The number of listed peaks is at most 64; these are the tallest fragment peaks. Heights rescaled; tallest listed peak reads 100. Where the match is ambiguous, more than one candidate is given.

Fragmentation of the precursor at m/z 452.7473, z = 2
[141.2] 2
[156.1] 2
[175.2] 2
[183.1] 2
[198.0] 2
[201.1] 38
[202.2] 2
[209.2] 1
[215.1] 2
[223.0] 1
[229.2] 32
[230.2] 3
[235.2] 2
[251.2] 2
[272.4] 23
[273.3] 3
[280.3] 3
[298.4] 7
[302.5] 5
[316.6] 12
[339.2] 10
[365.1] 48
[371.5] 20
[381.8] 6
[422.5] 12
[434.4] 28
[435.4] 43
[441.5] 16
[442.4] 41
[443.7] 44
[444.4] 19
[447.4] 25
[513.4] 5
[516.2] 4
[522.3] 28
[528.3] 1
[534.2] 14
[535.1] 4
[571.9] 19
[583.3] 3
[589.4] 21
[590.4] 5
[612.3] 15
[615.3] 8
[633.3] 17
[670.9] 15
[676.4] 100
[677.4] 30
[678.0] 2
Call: DISFAVPR (0.99)
Modified residues: none
Matched intensity: 51%
Bond coverage: 6 of 7
Organism: Synechocystis sp.
Precursor neutral mass: 903.480 Da
Order taken from the database: D1-I2
Fragment ions:
| m/z | ion |
|---|---|
| 175.2 | y1 |
| 201.1 | a2 |
| 229.2 | b2 |
| 272.4 | y2 |
| 442.4 | y4 |
| 443.7 | parent-H2O++ |
| 516.2 | b5-H2O |
| 534.2 | b5 |
| 535.1 | b5 13C |
| 589.4 | y5 |
| 590.4 | y5 13C |
| 615.3 | b6-H2O |
| 633.3 | b6 |
| 676.4 | y6 |
| 677.4 | y6 13C |

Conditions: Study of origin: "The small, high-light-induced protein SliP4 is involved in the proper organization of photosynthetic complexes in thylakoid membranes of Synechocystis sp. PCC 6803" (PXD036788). The sample under study is from Synechocystis sp. PCC 6803. Proteins were proteolysed with trypsin. These spectra were measured on LTQ Orbitrap Velos. Expect fragment mass errors of up to 0.5 m/z.